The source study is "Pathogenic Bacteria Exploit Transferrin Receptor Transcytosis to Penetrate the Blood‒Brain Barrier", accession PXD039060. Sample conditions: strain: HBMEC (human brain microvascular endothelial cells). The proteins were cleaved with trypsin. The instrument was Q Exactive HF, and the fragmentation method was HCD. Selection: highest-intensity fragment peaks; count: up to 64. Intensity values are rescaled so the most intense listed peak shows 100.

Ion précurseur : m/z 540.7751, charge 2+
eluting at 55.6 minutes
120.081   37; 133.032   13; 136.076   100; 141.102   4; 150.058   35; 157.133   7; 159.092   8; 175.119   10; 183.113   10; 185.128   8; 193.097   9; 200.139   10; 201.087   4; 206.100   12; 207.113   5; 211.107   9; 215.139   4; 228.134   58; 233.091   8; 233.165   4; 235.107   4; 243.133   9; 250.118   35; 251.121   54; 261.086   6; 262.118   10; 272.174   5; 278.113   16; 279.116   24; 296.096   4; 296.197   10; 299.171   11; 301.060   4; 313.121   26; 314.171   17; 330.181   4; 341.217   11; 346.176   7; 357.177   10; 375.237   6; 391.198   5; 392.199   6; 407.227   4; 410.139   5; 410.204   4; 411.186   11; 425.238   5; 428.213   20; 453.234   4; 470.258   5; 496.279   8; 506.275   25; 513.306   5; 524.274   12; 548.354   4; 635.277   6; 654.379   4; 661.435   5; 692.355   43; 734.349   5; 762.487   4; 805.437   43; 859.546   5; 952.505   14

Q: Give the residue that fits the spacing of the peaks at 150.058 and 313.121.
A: The peaks are 163.063 apart, matching tyrosine (Y) with residue mass 163.063.

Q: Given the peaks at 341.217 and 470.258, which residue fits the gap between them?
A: Gap 129.041: glutamate (E), residue mass 129.043.

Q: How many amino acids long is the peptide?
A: Number of residues: 9.

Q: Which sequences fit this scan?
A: LNLEAINYM (99%)

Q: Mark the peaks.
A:
136.076: imm Y
150.058: y1
200.139: a2
211.107: b2-NH3
228.134: b2
299.171: AIN internal
313.121: y2
314.171: LEA internal
341.217: b3
357.177: NLE internal
391.198: INY internal
410.139: y3-NH3
428.213: NLEA internal
453.234: b4-NH3
470.258: b4
524.274: b5-NH3
654.379: b6

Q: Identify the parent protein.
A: Galectin-1 (LGALS1, P09382), residues 113 to 121.

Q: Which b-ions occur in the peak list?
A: b2, b3, b4 and b6.

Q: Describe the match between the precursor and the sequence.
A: Theory gives m/z 540.7733; the error is then +3.3 ppm.

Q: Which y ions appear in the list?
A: y1 and y2.